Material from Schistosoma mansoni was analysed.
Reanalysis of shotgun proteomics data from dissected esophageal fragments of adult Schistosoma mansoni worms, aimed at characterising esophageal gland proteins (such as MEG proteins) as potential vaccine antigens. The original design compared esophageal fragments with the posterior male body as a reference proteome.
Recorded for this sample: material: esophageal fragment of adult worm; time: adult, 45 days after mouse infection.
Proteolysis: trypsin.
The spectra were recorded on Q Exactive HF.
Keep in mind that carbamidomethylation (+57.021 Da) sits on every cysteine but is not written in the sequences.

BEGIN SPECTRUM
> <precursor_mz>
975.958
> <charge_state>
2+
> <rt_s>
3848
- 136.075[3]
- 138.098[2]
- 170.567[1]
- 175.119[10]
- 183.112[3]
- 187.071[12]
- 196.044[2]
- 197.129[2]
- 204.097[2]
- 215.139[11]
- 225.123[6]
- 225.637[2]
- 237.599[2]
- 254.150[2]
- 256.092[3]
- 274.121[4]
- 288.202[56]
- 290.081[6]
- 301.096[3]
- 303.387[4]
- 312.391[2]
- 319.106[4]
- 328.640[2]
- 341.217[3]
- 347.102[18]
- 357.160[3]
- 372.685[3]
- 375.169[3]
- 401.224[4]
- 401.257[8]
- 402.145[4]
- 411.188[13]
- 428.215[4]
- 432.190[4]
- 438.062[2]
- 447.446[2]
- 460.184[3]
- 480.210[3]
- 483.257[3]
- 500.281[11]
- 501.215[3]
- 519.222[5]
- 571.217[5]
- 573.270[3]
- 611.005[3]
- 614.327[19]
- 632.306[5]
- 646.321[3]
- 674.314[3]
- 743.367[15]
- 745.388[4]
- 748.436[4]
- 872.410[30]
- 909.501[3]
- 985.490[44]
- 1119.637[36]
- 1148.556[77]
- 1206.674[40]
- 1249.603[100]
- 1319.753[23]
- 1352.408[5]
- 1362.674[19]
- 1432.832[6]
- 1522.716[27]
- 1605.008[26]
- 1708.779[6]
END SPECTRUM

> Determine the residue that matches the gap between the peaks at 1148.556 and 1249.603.
Between the peaks lies a gap of 101.047, matching threonine (T), for which the residue mass is 101.048.

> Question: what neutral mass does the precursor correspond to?
1949.901 Da, found by subtracting 1.00728 from the m/z and multiplying the difference by 2.

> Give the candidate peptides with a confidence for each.
ELGECLTYLEENPDIR, 0.99

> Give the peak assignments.
y10 at 1249.603; y9 at 1148.556; y2 at 288.202; y8 at 985.490; y7 at 872.410; y12 at 1522.716; y5 at 614.327; internal GEC at 347.102; y6 at 743.367; b4-H2O at 411.188; internal GE at 187.071; a2 at 215.139; y4 at 500.281; y1 at 175.119; internal EC at 290.081; y14 at 1708.779; b2-H2O at 225.123; b5-H2O at 571.217; internal CL at 274.121; y4-NH3 at 483.257; internal LGEC at 460.184; internal CLT-H2O at 357.160; internal CLT at 375.169; imm. Y at 136.075